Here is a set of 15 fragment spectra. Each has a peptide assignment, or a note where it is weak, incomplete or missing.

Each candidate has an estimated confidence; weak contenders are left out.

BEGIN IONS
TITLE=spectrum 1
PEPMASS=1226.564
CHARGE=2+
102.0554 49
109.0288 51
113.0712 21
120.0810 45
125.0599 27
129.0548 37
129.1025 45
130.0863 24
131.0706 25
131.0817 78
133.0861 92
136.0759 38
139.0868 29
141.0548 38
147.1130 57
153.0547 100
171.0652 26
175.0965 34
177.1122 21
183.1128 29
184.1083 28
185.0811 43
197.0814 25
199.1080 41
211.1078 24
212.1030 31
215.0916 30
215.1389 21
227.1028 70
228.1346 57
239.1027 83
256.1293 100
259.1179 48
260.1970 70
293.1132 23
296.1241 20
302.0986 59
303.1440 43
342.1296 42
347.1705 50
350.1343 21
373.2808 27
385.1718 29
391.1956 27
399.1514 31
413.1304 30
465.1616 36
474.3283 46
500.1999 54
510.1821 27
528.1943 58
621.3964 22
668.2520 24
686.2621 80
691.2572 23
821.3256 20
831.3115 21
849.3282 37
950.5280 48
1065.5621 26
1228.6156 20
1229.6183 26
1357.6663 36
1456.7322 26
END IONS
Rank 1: [Carbamidomethyl]-TPEDGEYFVEYDGGNTFTILK
Est. probability: 65%
Runners-up: TPE[Carbamidomethyl]DGEYFVEYDGGNTFTILK 5%
The doubt is over which residue is modified.
Peak assignments for the leading candidate: 102.06 = imm E | 120.08 = imm F | 129.10 = y1-H2O+ | 130.09 = y1-NH3+ | 131.08 = a1+ | 136.08 = imm Y | 147.11 = y1+ | 228.13 = a2+ | 256.13 = b2+ | 260.20 = y2+ | 302.10 = internal-EDG | 342.13 = internal-PED | 350.13 = internal-GEY | 373.28 = y3+ | 385.17 = b3+ | 399.15 = internal-PEDG | 465.16 = internal-DGEY | 474.33 = y4+ | 500.20 = b4+ | 528.19 = internal-PEDGE | 621.40 = y5+ | 668.25 = b6-H2O+ | 686.26 = b6+ | 691.26 = internal-PEDGEY | 821.33 = a7+ | 831.31 = b7-H2O+ | 849.33 = b7+ | 950.53 = y9+ | 1065.56 = y10+ | 1228.62 = y11+ | 1229.62 = y11+ M+1 | 1357.67 = y12+ | 1456.73 = y13+

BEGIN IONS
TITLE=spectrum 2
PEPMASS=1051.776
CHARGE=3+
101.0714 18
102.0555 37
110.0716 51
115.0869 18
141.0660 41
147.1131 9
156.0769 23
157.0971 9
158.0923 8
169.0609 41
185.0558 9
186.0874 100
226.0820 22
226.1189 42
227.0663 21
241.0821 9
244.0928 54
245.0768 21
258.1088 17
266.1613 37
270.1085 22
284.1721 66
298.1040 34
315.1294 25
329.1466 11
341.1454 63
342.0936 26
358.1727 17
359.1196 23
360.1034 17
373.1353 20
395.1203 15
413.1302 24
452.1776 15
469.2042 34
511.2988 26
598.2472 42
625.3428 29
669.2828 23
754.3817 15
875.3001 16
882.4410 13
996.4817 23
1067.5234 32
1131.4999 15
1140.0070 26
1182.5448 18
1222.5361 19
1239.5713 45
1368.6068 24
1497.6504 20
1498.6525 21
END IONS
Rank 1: ANEDDENSPQDQEALEEGDANQQ[Deamidated]NGGIHK
Est. probability: 70%
Runners-up: ANEDDENSPQDQEALEEGDANQQN[Deamidated]GGIHK 25%
The doubt is over which residue is modified.
Peak assignments for the leading candidate: 101.07 = imm Q | 102.06 = imm E | 110.07 = imm H | 147.11 = y1+ | 158.09 = a2+ | 169.06 = b2-NH3+ | 186.09 = b2+ | 226.08 = internal-NE-H2O | 226.12 = internal-PQ | 227.07 = internal-ED-H2O | 244.09 = internal-NE | 245.08 = internal-ED | 258.11 = internal-QE | 266.16 = y2-H2O+ | 284.17 = y2+ | 298.10 = b3-NH3+ | 315.13 = b3+ | 329.15 = internal-QEA | 341.15 = internal-PQD | 342.09 = internal-EDD-H2O | 359.12 = internal-NED | 360.10 = internal-EDD | 373.14 = internal-DQE | 413.13 = b4-NH3+ | 469.20 = internal-PQDQ | 511.30 = y5+ | 598.25 = internal-PQDQE | 625.34 = y6+ | 669.28 = internal-PQDQEA | 754.38 = y7+ | 875.30 = b8+ | 882.44 = y8+ | 996.48 = y9+ | 1067.52 = y10+ | 1131.50 = y21-NH3++ | 1140.01 = y21++ | 1182.54 = y11+ | 1222.54 = y12-NH3+ | 1239.57 = y12+ | 1368.61 = y13+ | 1497.65 = y14+ | 1498.65 = y14+ M+1

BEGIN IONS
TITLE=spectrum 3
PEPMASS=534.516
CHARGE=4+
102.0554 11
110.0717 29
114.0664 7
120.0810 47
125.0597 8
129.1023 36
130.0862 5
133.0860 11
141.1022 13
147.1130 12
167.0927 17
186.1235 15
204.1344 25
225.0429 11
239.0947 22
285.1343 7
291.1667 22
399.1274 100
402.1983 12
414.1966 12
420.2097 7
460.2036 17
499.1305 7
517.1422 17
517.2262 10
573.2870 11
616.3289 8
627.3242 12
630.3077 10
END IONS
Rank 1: [Carbamidomethyl]-KTDDIIFFHNVNVDESGK
Est. probability: 15%
Runners-up: KTDDIIFFH[Carbamidomethyl]NVNVDESGK 15%
The doubt is over which residue is modified.
Peak assignments for the leading candidate: 102.06 = imm E | 110.07 = imm H | 120.08 = imm F | 129.10 = y1-H2O+ | 130.09 = y1-NH3+ | 147.11 = y1+ | 186.12 = b1+ | 204.13 = y2+ | 291.17 = y3+ | 402.20 = b3+ | 420.21 = y4+ | 517.23 = b4+ | 630.31 = b5+

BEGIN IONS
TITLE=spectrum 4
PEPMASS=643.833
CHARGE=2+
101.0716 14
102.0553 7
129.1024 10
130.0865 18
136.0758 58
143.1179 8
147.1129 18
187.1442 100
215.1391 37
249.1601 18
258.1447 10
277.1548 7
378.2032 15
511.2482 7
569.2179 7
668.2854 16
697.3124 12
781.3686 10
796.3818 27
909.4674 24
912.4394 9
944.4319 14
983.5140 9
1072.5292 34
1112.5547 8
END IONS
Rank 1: TLYIVADNVEK with a sodium ion in place of a proton (+21.982 Da); the site is not settled
Est. probability: 90%
Peak assignments: 129.10 = y1-H2O+ | 130.09 = y1-NH3+ | 136.08 = imm Y | 147.11 = y1+ | 187.14 = a2+ | 215.14 = b2+ | 249.16 = internal-LY-CO | 277.15 = internal-LY | 378.20 = b3+ | 511.25 = y4+ | 697.31 = y6+ | 796.38 = y7+ | 909.47 = y8+ | 1072.53 = y9+

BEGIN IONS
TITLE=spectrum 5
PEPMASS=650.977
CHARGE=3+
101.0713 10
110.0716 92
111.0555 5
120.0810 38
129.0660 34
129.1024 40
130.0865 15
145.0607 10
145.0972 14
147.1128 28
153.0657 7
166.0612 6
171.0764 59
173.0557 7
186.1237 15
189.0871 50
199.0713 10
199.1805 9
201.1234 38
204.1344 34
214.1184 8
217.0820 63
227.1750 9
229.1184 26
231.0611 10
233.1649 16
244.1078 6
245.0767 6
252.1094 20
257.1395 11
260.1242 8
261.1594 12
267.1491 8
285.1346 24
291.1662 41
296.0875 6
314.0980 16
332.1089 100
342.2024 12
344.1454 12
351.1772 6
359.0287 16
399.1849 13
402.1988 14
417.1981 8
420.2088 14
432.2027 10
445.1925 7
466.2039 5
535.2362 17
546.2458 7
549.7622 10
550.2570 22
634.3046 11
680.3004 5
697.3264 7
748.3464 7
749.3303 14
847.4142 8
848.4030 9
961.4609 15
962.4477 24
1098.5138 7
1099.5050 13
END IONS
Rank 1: TDDIIFFHNVN[Deamidated]VDESGK
Est. probability: 65%
Runners-up: TDDIIFFHN[Deamidated]VNVDESGK 30%
The doubt is over which residue is modified.
Peak assignments for the leading candidate: 110.07 = imm H | 120.08 = imm F | 129.10 = y1-H2O+ | 130.09 = y1-NH3+ | 145.06 = internal-SG | 147.11 = y1+ | 186.12 = y2-H2O+ | 189.09 = a2+ | 199.07 = b2-H2O+ | 199.18 = internal-II-CO | 201.12 = internal-DI-CO | 204.13 = y2+ | 214.12 = internal-NV | 217.08 = b2+ | 227.18 = internal-II | 229.12 = internal-DI | 231.06 = internal-DD | 233.16 = internal-IF-CO | 245.08 = internal-DE | 252.11 = internal-HN | 257.14 = internal-FH-CO | 261.16 = internal-IF | 285.13 = internal-FH | 291.17 = y3+ | 314.10 = b3-H2O+ | 332.11 = b3+ | 342.20 = internal-DII | 344.15 = internal-DDI | 351.18 = internal-HNV | 402.20 = y4-H2O+ | 417.20 = a4+ | 420.21 = y4+ | 432.20 = internal-FFH | 445.19 = b4+ | 466.20 = internal-HNVN[Deamidated] | 535.24 = y5+ | 546.25 = internal-FFHN | 550.26 = y10++ | 634.30 = y6+ | 697.33 = y12++ | 749.33 = y7+ | 848.40 = y8+ | 962.45 = y9+ | 1099.51 = y10+

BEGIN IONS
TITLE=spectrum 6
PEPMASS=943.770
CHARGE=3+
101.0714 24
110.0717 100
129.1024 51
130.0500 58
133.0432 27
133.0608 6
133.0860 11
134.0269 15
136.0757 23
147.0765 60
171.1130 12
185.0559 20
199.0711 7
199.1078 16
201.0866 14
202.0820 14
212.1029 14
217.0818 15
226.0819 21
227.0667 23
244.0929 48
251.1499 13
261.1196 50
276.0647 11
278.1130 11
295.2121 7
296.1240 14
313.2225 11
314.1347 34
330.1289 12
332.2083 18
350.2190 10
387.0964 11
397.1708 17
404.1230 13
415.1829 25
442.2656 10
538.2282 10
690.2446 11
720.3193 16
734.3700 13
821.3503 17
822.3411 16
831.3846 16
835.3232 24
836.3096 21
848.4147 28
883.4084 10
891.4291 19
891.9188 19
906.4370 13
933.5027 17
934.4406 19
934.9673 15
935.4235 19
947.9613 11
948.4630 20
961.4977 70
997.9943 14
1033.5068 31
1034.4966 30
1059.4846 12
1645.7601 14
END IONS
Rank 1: KLAEEYNIPNENTQ[Deamidated]HLVPTDTC[Carbamidomethyl]NQ
Est. probability: 35%
Runners-up: KLAEEYNIPNEN[Deamidated]TQHLVPTDTC[Carbamidomethyl]NQ 30%; KLAEEYNIPN[Deamidated]ENTQHLVPTDTC[Carbamidomethyl]NQ 20%
The doubt is over which residue is modified.
Peak assignments for the leading candidate: 101.07 = imm Q | 110.07 = imm H | 130.05 = y1-NH3+ | 133.04 = imm C(cam) | 136.08 = imm Y | 147.08 = y1+ | 171.11 = internal-PT-CO | 199.07 = internal-TD-H2O | 199.11 = internal-PT | 201.09 = internal-AE | 212.10 = internal-PN | 217.08 = internal-TD | 244.09 = y2-NH3+ | 251.15 = internal-HL | 261.12 = y2+ | 278.11 = internal-YN | 295.21 = b3-H2O+ | 296.12 = internal-PTD-H2O | 313.22 = b3+ | 314.13 = internal-PTD | 330.13 = internal-AEE | 350.22 = internal-HLV | 404.12 = y3-NH3+ | 415.18 = internal-PTDT | 442.27 = b4+ | 734.37 = b6+ | 831.38 = b7-NH3+ | 835.32 = y7+ | 848.41 = b7+ | 883.41 = b15-NH3++ | 891.92 = b15++ | 933.50 = a8+ | 948.46 = b16++ | 961.50 = b8+ | 997.99 = b17++ | 1645.76 = b14+

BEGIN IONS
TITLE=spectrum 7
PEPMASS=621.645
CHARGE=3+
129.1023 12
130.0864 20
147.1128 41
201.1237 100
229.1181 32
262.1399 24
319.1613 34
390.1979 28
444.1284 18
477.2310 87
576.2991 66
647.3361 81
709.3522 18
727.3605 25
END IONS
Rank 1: GDIVMTQSPSSLAVSAGDK
Est. probability: 90%
Intensity explained: 89%
Peak assignments: 129.10 = y1-H2O+ | 130.09 = y1-NH3+ | 147.11 = y1+ | 201.12 = internal-SL | 229.12 = internal-DI | 262.14 = y2+ | 319.16 = y3+ | 390.20 = y4+ | 477.23 = y5+ | 576.30 = y6+ | 647.34 = y7+

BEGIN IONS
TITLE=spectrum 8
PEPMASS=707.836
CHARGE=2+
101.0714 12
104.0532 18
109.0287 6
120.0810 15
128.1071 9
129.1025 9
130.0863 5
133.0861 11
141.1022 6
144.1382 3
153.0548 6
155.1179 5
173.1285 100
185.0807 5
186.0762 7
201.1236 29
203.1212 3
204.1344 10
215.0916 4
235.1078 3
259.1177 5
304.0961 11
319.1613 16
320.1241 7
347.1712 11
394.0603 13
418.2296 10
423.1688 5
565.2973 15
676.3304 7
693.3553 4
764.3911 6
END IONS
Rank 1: TVMGDFAQFVD[Carbamidomethyl]K
Est. probability: 75%
Peak assignments: 101.07 = imm Q | 104.05 = imm M | 120.08 = imm F | 129.10 = y1-H2O+ | 130.09 = y1-NH3+ | 173.13 = a2+ | 201.12 = b2+ | 304.10 = internal-MGD | 319.16 = y2+ | 320.12 = internal-GDF | 347.17 = internal-FAQ | 418.23 = y3+ | 565.30 = y4+ | 676.33 = y5-NH3+ | 693.36 = y5+ | 764.39 = y6+

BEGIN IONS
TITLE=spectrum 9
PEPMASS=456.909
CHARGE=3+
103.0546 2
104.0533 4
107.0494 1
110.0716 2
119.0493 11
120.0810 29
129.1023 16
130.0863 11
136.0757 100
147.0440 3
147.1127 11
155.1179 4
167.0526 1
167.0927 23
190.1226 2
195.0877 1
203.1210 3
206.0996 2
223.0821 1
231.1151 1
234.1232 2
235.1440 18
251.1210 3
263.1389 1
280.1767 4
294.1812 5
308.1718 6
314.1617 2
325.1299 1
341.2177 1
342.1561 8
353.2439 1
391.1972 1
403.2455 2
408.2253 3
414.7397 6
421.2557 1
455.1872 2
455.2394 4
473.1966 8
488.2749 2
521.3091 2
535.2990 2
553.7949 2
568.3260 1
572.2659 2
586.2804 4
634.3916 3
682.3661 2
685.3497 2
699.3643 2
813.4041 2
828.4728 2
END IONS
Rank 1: YVMFH[Carbamidomethyl]LINFK
Est. probability: 90%
Intensity explained: 79%
Peak assignments: 104.05 = imm M | 110.07 = imm H | 120.08 = imm F | 129.10 = y1-H2O+ | 130.09 = y1-NH3+ | 136.08 = imm Y | 147.11 = y1+ | 203.12 = internal-VM-CO | 231.12 = internal-VM | 235.14 = a2+ | 263.14 = b2+ | 280.18 = internal-H[Carbamidomethyl]L-CO | 294.18 = y2+ | 308.17 = internal-H[Carbamidomethyl]L | 314.16 = internal-FH[Carbamidomethyl]-CO | 341.22 = internal-LIN | 342.16 = internal-FH[Carbamidomethyl] | 391.20 = y3-NH3+ | 408.23 = y3+ | 414.74 = y6++ | 421.26 = internal-H[Carbamidomethyl]LI | 455.24 = internal-FH[Carbamidomethyl]L | 473.20 = internal-MFH[Carbamidomethyl] | 488.27 = y7++ | 521.31 = y4+ | 535.30 = internal-H[Carbamidomethyl]LIN | 553.79 = y8++ | 568.33 = internal-FH[Carbamidomethyl]LI | 572.27 = internal-VMFH[Carbamidomethyl] | 586.28 = internal-MFH[Carbamidomethyl]L | 634.39 = y5+ | 828.47 = y6+

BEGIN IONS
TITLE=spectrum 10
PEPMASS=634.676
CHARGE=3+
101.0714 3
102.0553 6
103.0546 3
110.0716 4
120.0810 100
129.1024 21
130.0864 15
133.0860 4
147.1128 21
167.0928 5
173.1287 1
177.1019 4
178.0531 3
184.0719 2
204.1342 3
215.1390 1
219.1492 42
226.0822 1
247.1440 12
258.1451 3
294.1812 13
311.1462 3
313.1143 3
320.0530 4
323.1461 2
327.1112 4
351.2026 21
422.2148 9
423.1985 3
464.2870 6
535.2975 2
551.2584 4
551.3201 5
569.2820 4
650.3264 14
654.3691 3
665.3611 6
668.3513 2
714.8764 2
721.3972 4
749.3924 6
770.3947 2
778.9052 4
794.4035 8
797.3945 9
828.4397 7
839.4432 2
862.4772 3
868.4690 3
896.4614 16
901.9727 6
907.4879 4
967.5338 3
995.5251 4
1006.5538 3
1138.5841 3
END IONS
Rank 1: VFVQH[Carbamidomethyl]IDVLENSLGFK
Est. probability: 75%
Peak assignments: 101.07 = imm Q | 102.06 = imm E | 110.07 = imm H | 120.08 = imm F | 129.10 = y1-H2O+ | 130.09 = y1-NH3+ | 147.11 = y1+ | 219.15 = a2+ | 247.14 = b2+ | 258.15 = internal-SLG | 294.18 = y2+ | 323.15 = internal-QH[Carbamidomethyl] | 351.20 = y3+ | 422.21 = internal-VQH[Carbamidomethyl] | 423.20 = internal-H[Carbamidomethyl]ID | 464.29 = y4+ | 535.30 = internal-VQH[Carbamidomethyl]I | 551.26 = internal-QH[Carbamidomethyl]ID | 551.32 = y5+ | 569.28 = internal-FVQH[Carbamidomethyl] | 665.36 = y6+ | 668.35 = b5+ | 714.88 = y12++ | 770.39 = y13-NH3++ | 778.91 = y13++ | 794.40 = y7+ | 828.44 = y14++ | 868.47 = a7+ | 896.46 = b7+ | 901.97 = y15++ | 907.49 = y8+ | 967.53 = a8+ | 995.53 = b8+ | 1006.55 = y9+

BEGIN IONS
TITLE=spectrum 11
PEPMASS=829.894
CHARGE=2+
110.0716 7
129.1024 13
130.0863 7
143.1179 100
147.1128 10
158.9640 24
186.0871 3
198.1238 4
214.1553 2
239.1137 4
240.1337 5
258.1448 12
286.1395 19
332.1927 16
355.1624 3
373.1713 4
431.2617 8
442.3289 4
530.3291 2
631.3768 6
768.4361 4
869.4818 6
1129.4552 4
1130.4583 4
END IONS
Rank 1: [Carbamidomethyl]-LDSEC[Carbamidomethyl]QTHTVVGQK
Est. probability: 65%
Runners-up: LD[Carbamidomethyl]SEC[Carbamidomethyl]QTHTVVGQK 5%
The doubt is over which residue is modified.
Peak assignments for the leading candidate: 110.07 = imm H | 129.10 = y1-H2O+ | 130.09 = y1-NH3+ | 143.12 = a1+ | 147.11 = y1+ | 186.09 = internal-GQ | 239.11 = internal-TH | 258.14 = a2+ | 286.14 = b2+ | 332.19 = y3+ | 355.16 = b3-H2O+ | 373.17 = b3+ | 431.26 = y4+ | 530.33 = y5+ | 631.38 = y6+ | 768.44 = y7+ | 869.48 = y8+ | 1129.46 = b9+ | 1130.46 = b9+ M+1

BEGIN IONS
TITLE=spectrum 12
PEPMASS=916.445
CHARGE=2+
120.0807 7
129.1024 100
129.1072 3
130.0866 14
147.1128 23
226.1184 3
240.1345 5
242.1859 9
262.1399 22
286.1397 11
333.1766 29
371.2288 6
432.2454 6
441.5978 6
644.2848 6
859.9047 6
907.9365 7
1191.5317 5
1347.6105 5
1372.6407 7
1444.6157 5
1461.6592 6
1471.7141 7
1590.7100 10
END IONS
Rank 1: IKENGVC[Carbamidomethyl]TEFSLVADK with a sodium ion in place of a proton (+21.982 Da) (unlocalised)
Est. probability: 90%
Peak assignments: 120.08 = imm F | 129.10 = y1-H2O+ | 130.09 = y1-NH3+ | 147.11 = y1+ | 242.19 = b2+ | 262.14 = y2+ | 286.14 = internal-VAD | 333.18 = y3+ | 371.23 = b3+ | 432.25 = y4+ | 644.28 = b11++ | 859.90 = y15++ | 907.94 = prec-NH3++ | 1191.53 = y10+ | 1347.61 = y12+ | 1461.66 = y13+ | 1590.71 = y14+

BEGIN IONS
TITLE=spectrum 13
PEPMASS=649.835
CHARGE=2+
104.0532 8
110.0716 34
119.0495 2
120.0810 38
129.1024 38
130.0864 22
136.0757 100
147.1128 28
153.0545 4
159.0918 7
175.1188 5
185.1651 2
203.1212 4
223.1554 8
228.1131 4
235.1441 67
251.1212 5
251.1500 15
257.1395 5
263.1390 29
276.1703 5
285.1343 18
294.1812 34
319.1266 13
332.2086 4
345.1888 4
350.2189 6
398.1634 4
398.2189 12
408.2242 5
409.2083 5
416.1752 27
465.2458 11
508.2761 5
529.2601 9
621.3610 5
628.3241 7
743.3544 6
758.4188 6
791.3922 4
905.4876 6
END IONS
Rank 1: YVMFHLVN[Deamidated]FK
Est. probability: 98%
Intensity explained: 88%
Peak assignments: 104.05 = imm M | 110.07 = imm H | 120.08 = imm F | 129.10 = y1-H2O+ | 130.09 = y1-NH3+ | 136.08 = imm Y | 147.11 = y1+ | 223.16 = internal-HL-CO | 235.14 = a2+ | 251.15 = internal-HL | 257.14 = internal-FH-CO | 263.14 = b2+ | 276.17 = y2-H2O+ | 285.13 = internal-FH | 294.18 = y2+ | 350.22 = internal-HLV | 398.22 = internal-FHL | 409.21 = y3+ | 416.18 = internal-MFH | 465.25 = internal-HLVN[Deamidated] | 508.28 = y4+ | 529.26 = internal-MFHL | 621.36 = y5+ | 758.42 = y6+ | 791.39 = b6+ | 905.49 = y7+

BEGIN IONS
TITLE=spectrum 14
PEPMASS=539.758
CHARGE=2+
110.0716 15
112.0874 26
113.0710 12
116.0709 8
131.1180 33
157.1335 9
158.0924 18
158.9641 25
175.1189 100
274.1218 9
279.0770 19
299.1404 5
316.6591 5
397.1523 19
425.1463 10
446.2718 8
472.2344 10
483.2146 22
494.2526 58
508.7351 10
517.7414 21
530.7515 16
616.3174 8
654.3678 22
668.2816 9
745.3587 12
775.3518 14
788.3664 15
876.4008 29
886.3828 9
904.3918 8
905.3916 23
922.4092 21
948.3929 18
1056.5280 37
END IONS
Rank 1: LC[Carbamidomethyl]EAHGITR, carrying a sodium ion in place of a proton (+21.982 Da) at an undetermined site
Est. probability: 90%
Peak assignments: 110.07 = imm H | 112.09 = imm R-NH3 | 158.09 = y1-NH3+ | 175.12 = y1+ | 274.12 = b2+ | 397.15 = a3+ | 425.15 = b3+ | 446.27 = y4+ | 483.21 = y8++ | 530.75 = prec-H2O++ | 654.37 = y6+ | 788.37 = y7-NH3+ | 876.40 = a8+ | 886.38 = b8-H2O+ | 904.39 = b8+ | 948.39 = y8-NH3+

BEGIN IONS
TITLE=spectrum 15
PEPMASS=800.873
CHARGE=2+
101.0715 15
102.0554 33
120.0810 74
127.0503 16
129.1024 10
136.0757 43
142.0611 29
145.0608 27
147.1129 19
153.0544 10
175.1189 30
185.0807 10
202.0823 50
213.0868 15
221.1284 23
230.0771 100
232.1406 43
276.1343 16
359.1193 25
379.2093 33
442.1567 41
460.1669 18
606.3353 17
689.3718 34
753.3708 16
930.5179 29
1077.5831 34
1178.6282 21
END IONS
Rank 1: [Carbamidomethyl]-DGETFQLM[Oxidation]NLFGR
Est. probability: 70%
Peak assignments: 101.07 = imm Q | 102.06 = imm E | 120.08 = imm F | 145.06 = a1+ | 175.12 = y1+ | 202.08 = a2+ | 230.08 = b2+ | 232.14 = y2+ | 276.13 = internal-FQ | 359.12 = b3+ | 379.21 = y3+ | 442.16 = b4-H2O+ | 460.17 = b4+ | 606.34 = y5+ | 689.37 = y6-CH4SO+ | 753.37 = y6+ | 930.52 = y8-CH4SO+ | 1077.58 = y9-CH4SO+ | 1178.63 = y10-CH4SO+

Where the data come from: The sample derives from Rattus norvegicus. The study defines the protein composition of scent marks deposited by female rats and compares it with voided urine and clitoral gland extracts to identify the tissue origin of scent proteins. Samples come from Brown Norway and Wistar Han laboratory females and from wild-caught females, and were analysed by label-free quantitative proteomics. The digest was prepared with trypsin.